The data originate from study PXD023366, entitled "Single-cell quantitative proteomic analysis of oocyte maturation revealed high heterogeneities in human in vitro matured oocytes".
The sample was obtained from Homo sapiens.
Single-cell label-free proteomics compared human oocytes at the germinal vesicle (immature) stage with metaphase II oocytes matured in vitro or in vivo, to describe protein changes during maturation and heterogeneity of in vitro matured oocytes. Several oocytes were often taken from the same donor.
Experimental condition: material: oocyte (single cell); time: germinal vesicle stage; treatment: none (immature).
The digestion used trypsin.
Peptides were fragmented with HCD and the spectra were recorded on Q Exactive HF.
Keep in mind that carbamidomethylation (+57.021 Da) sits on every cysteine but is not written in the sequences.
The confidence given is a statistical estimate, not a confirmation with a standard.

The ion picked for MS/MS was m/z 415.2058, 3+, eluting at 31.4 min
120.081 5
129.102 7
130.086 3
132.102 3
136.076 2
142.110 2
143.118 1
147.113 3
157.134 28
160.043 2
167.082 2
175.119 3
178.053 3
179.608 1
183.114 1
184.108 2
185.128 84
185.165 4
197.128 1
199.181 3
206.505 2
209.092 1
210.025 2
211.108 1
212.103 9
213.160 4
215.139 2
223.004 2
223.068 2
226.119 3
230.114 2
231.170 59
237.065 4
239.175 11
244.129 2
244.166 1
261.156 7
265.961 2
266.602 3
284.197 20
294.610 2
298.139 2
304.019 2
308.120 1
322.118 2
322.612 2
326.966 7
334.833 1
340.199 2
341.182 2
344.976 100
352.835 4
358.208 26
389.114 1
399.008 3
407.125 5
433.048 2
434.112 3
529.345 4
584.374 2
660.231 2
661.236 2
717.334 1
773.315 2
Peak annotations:
ion	m/z
y1-H2O	129.102
y1-NH3	130.086
y1	147.113
y3²⁺	179.608
y2-NH3	244.129
y2	261.156
y3-H2O	340.199
y3-NH3	341.182
y3	358.208
y5	584.374
b5	660.231
b6	773.315
Proposed peptide: ELHINLIPNK with an iron(III) ion in place of three protons (+52.911 Da); the site is not settled
Confidence: 40%
Close rivals: none